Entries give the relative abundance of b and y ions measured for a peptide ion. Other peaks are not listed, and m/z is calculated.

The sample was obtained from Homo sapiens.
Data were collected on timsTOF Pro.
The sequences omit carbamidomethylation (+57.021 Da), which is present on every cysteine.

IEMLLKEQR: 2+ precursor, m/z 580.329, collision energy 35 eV
(560.315, 100) "y4"
(673.399, 62) "y5"
(786.483, 52) "y6"
(857.480, 39) "b7"
(917.524, 89) "y7"
(1046.566, 46) "y8"

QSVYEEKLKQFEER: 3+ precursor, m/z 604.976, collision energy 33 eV
(418.717, 56) "y6(2+)"
(433.204, 69) "y3"
(475.259, 68) "y7(2+)"
(580.273, 56) "y4"
(603.828, 73) "y9(2+)"
(668.349, 57) "y10(2+)"
(708.331, 100) "y5"
(749.880, 56) "y11(2+)"
(799.415, 71) "y12(2+)"
(836.426, 67) "y6"
(842.931, 42) "y13(2+)"
(949.510, 44) "y7"
(977.494, 57) "b8"
(1077.605, 18) "y8"
(1206.648, 44) "y9"

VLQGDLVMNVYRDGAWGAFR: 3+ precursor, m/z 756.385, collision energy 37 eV
(341.218, 30) "b3"
(393.224, 18) "y3"
(599.791, 46) "y10(2+)"
(636.325, 28) "y5"
(649.325, 31) "y11(2+)"
(764.384, 13) "y7"
(771.867, 29) "y13(2+)"
(821.401, 21) "y14(2+)"
(877.943, 13) "y15(2+)"
(879.411, 29) "y8"
(963.968, 100) "y17(2+)"
(1027.997, 32) "y18(2+)"
(1084.539, 48) "y19(2+)"
(1232.634, 3) "b11"

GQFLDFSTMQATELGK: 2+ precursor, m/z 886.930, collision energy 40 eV
(317.218, 72) "y3"
(333.156, 100) "b3"
(446.240, 73) "b4"
(446.261, 44) "y4"
(547.309, 44) "y5"
(561.267, 83) "b5"
(618.346, 64) "y6"
(746.404, 53) "y7"
(795.367, 24) "b7"
(877.445, 51) "y8"
(978.492, 58) "y9"
(1065.525, 59) "y10"
(1212.593, 50) "y11"
(1327.599, 38) "b12"
(1327.620, 42) "y12"

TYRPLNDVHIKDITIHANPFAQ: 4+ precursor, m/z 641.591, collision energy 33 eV
(548.780, 94) "b9(2+)"
(605.322, 63) "b10(2+)"
(631.356, 98) "b5"
(734.401, 73) "y13(2+)"
(833.949, 53) "b14(2+)"
(860.426, 100) "b7"
(959.495, 32) "b8"
(994.539, 48) "b17(2+)"
(1096.553, 66) "b9"

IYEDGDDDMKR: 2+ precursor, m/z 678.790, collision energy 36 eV
(434.254, 39) "y3"
(549.281, 6) "y4"
(664.308, 74) "y5"
(779.335, 69) "y6"
(836.357, 33) "y7"
(923.326, 52) "b8"
(951.384, 80) "y8"
(1080.426, 100) "y9"
(1243.490, 63) "y10"

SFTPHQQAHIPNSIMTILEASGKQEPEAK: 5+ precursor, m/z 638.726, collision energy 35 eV
(444.245, 85) "y4"
(487.251, 55) "y9(2+)"
(517.744, 100) "b9(2+)"
(573.288, 45) "y5"
(574.286, 41) "b10(2+)"
(643.833, 97) "y12(2+)"
(679.834, 50) "b12(2+)"
(700.375, 84) "y13(2+)"
(701.346, 52) "y6"
(723.350, 74) "b13(2+)"
(750.899, 75) "y14(2+)"
(826.384, 18) "b7"
(829.441, 58) "y7"
(886.463, 56) "y8"
(973.495, 68) "y9"
(1034.480, 30) "b9"
(1044.532, 52) "y10"
(1147.564, 29) "b10"
(1173.575, 60) "y11"
(1286.659, 26) "y12"